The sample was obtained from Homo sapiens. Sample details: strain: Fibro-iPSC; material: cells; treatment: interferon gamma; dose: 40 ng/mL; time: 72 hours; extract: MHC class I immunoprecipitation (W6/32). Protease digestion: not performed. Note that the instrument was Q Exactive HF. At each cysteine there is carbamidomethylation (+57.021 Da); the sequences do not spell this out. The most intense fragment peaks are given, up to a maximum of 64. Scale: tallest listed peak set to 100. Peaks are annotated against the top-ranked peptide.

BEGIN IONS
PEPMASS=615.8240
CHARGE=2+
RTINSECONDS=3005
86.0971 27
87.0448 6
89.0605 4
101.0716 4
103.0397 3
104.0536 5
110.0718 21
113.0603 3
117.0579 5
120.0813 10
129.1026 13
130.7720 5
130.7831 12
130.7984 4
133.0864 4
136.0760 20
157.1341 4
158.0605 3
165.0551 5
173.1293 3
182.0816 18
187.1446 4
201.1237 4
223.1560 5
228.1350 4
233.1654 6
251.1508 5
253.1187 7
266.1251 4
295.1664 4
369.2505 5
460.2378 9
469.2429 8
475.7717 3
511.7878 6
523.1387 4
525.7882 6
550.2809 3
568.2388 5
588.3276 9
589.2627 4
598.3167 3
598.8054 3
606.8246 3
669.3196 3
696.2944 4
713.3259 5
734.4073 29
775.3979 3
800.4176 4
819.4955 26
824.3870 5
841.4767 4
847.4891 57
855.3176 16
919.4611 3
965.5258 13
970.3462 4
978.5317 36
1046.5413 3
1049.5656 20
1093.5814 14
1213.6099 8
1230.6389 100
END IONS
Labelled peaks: y1+ +Y = 182.08 | y2+ +A = 253.12 | y8+ = 965.53 | y9+ +Q = 1093.58 | b2+ +HQ = 266.13 | b6+ = 734.41 | b7+ +I = 847.49 | b8+ +M = 978.53 | b9+ +A = 1049.57 | b5-NH3++ = 295.17 | a7+ = 819.50 | parent-H2O++ = 606.82 | parent+ = 1230.64 | immonium L/I = 86.10 | immonium Q = 101.07 | immonium M = 104.05 | immonium H = 110.07 | immonium Y = 136.08
Peptide: HQLRAQIMAY 99%
Monoisotopic mass: 1229.6339 Da; Precursor error: -0.4 ppm; Intensity explained: 63%